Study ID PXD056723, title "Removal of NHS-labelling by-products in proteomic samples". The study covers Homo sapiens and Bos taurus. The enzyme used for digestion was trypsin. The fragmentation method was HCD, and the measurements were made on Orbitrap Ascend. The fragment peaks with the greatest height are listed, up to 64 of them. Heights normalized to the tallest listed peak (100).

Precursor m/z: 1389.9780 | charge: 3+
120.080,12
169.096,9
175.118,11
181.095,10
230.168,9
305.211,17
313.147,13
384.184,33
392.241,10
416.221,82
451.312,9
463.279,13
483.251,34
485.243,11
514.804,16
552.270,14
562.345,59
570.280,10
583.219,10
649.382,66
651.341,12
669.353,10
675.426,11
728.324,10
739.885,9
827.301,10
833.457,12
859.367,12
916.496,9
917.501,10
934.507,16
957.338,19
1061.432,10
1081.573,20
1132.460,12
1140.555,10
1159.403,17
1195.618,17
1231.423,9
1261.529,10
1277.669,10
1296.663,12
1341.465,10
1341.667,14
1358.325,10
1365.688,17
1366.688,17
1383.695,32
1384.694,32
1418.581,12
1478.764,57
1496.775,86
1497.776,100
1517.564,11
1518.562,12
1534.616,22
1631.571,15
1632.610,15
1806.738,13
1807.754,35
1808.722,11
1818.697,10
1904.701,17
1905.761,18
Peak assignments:
- y1 +R, 175.118
- y4 +PGS, 416.221
- y5 +S(+79.97), 583.219
- y9, 957.338
- y11 +SD, 1159.403
- y16, 1631.571
- y19 +SSV, 1904.701
- b1 +(+304.21)-S, 392.241
- b2 +A, 463.279
- b3 +V, 562.345
- b4 +S, 649.382
- b6 +PS, 833.457
- b7 +T, 934.507
- b8 +F, 1081.573
- b9 +N, 1195.618
- b10 +T, 1296.663
- b11 +S, 1383.695
- b12 +I, 1496.775
- y5-H3PO4, 485.243
- y8-H3PO4, 728.324
- y9-H3PO4, 859.367
- y11-H3PO4, 1061.432
- y12-H3PO4, 1132.460
- y13-NH3, 1341.465
- y15-H3PO4, 1418.581
- y19-H3PO4, 1806.738
- b7-H2O, 916.496
- b11-H2O, 1365.688
- b12-H2O, 1478.764
- int. PTN, 313.147
- int. PTNA, 384.184
- int. PTNAV, 483.251
- int. PTNAVS, 570.280
- imm F, 120.080
- cleaved tag, 305.211
- b11-H2O isotope, 1366.688
- b11 isotope, 1384.694
- b12 isotope, 1497.776
Best hit: (+304.21)-SAVSPSTFNTSIPTNAVSVVSSVDSAQASDMGGES(+79.97)PGSR - 0.99
PTMs: a TMTpro tag on the N-terminus and phosphorylation on S35
Calculated monoisotopic mass: 4166.9276 Da
Precursor error: -3.7 ppm
Intensity explained: 74%
Source protein: Lipopolysaccharide-responsive and beige-like anchor protein (LRBA, P50851)
Species: Homo sapiens
Precursor neutral mass: 4166.912 Da
Order not shown by the fragments: P5-S6, P13-V20, S21-V23, D24-A28, S29-D30, M31-E34, P36-S38